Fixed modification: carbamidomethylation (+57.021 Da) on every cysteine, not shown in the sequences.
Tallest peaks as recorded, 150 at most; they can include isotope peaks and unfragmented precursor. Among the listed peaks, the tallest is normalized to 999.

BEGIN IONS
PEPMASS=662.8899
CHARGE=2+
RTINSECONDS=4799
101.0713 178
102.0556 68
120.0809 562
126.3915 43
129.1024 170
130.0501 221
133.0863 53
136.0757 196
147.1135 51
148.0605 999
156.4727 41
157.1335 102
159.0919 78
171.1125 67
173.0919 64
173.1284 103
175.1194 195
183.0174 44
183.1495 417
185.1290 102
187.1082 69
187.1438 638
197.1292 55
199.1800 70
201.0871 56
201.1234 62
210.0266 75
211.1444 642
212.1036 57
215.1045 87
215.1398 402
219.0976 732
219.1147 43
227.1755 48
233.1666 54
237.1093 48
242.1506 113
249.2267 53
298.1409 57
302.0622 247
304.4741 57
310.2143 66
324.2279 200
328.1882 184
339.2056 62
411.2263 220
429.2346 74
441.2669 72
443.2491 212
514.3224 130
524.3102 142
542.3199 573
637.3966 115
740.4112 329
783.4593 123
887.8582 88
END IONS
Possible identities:
1. TLIDVLQPLIAE [high, 99%]
Theoretical neutral mass: 1323.7650 Da
Matched intensity: 68%
From protein: Tryptophan--tRNA ligase, cytoplasmic (Wars1, P32921)
Location: 437-448
Taxon: Mus musculus
Neutral mass: 1323.765 Da
Residues the ladder does not order: T1-L2, I3-D4, L6-Q7, P8-I10
Annotation:
Q immonium	101.0713
E immonium	102.0556
y1-H2O+	130.0501
y1+	148.0605
internal IA-CO	157.1335
internal PL-CO	183.1495
internal IA	185.1290
internal DV-CO	187.1082
a2+	187.1438
b2-H2O+	197.1292
internal LI-CO	199.1800
y2-H2O+	201.0871
internal PL	211.1444
internal DV	215.1045
b2+	215.1398
y2+	219.0976
internal LI	227.1755
internal LQ	242.1506
b3-H2O+	310.2143
internal PLI	324.2279
internal IDV	328.1882
internal LQP	339.2056
b4+	443.2491
a5+	514.3224
b5-H2O+	524.3102
b5+	542.3199
b6-H2O+	637.3966
b7+	783.4593

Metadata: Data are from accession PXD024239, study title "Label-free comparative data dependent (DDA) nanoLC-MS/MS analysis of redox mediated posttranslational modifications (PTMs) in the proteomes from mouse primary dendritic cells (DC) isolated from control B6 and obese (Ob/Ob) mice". Species of origin: Mus musculus. For digestion, trypsin was used. Mass spectrometer: Q Exactive HF.